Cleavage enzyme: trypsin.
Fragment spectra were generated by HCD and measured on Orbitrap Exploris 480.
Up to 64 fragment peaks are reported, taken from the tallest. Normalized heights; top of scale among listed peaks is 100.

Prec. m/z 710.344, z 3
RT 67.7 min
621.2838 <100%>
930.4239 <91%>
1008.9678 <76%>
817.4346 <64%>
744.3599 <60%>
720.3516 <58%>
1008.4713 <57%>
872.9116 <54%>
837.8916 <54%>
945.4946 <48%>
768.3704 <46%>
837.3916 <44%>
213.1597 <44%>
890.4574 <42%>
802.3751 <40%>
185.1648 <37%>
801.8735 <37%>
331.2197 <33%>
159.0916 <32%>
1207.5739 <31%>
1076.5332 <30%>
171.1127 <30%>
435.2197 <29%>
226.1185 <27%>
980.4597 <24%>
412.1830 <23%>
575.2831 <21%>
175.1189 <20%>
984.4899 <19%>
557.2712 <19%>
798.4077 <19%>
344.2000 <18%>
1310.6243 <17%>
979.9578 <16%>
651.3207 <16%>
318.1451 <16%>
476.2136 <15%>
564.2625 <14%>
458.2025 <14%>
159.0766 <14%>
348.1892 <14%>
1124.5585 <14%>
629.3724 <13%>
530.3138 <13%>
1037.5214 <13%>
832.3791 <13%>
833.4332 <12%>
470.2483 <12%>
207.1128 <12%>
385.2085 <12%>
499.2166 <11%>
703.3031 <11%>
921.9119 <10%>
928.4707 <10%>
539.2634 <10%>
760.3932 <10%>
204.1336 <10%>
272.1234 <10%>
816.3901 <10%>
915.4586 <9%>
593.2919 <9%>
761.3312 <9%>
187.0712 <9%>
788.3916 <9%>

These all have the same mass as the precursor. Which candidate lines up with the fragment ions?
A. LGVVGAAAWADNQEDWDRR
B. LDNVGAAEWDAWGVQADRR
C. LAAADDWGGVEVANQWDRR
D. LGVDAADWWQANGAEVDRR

Result: D, LGVDAADWWQANGAEVDRR. For the b and y ions, the match counts are 6 for A, 3 for B, 4 for C and 12 for D.

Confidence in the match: 99%
Peak assignments: y1 (175.12); y2 (331.22); y11^2 (651.32); y12^2 (744.36); y13^2 (801.87); y14^2 (837.39); y15^2 (872.91); y16^2 (930.42); y17^2 (979.96); y18^2 (1008.47); b2 (171.11); b4 (385.21); y16-NH3^2 (921.91); internal GVD (272.12); imm W (159.09); y13^2+i (802.38); y14^2+i (837.89); y17^2+i (980.46); y18^2+i (1008.97)